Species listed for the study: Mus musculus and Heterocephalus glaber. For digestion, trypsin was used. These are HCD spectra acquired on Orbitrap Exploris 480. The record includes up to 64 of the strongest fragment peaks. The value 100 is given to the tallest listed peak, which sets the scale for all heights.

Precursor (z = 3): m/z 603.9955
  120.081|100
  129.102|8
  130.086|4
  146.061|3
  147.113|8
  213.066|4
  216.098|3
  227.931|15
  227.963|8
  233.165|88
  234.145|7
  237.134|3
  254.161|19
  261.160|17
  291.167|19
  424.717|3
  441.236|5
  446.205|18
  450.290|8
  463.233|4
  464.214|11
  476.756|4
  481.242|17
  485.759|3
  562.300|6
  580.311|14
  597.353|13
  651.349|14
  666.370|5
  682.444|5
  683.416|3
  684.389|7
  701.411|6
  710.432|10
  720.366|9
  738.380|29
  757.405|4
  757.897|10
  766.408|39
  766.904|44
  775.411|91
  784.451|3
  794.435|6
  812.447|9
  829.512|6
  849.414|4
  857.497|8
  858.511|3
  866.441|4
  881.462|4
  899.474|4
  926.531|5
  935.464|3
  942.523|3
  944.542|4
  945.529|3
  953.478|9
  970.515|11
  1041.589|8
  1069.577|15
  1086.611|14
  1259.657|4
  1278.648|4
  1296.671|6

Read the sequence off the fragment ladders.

Charge 3+ and m/z 603.9955 put the neutral mass of the precursor at 1808.965 Da.

The y series is read from the C-terminus and starts from water plus a proton (19.018):
y1 147.113: +128.095 = K
y2 234.145: +87.032 = S
y3 291.167: +57.022 = G
y4 481.242: +190.075 = W(+3.99)
y5 580.311: +99.069 = V
y6 651.349: +71.038 = A
y7 738.380: +87.031 = S
y8 866.441: +128.061 = Q
y9 953.478: +87.037 = S
y? 1296.671: +343.193 = a stretch that the mass alone does not identify
From the final y ion to the full peptide (MH+): 513.30 = a stretch that the mass alone does not identify

For the b series, read from the N-terminus and start from a proton (1.007):
b2 261.160: +260.153 = possibly F + L/I
b? 710.432: +449.272 = a stretch that the mass alone does not identify
b? 857.497: +147.065 = F
b? 944.542: +87.045 = S

From b 261.160, y 1296.671 and the neutral mass: 253.15 = possibly P + R
From b 710.432, y 1296.671 and the neutral mass: 196.12 = possibly P + V

Combined: [gap 260.153][gap 253.15][gap 196.12]FSQSAVW(kyn)GSK. These steps give only the mass of each gap.

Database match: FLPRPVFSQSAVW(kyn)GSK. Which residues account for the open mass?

The gap of 260.153 is FL, calculated 260.152.
The gap of 253.15 is PR, calculated 253.154.
The gap of 196.12 is PV, calculated 196.121.
Total: 1808.957 Da calculated, 1808.965 Da from the precursor.

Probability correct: 0.90
Ions assigned:
ion	m/z
imm F	120.081
y1-H2O	129.102
y1-NH3	130.086
y1	147.113
internal-SQ	216.098
a2	233.165
y2	234.145
internal-PR	254.161
b2	261.160
y3	291.167
y8-H2O++	424.717
y4-H2O	463.233
y4-NH3	464.214
y4	481.242
y5-H2O	562.300
y5	580.311
internal-PRPVF	597.353
y6	651.349
a6	682.444
internal-PRPVFS	684.389
b6	710.432
y7-H2O	720.366
y7	738.380
y14-H2O++	766.408
y14-NH3++	766.904
y14++	775.411
a7	829.512
y8-NH3	849.414
b7	857.497
y8	866.441
b8-H2O	926.531
y9-H2O	935.464
b8	944.542
y9	953.478
y12-H2O	1278.648
y12	1296.671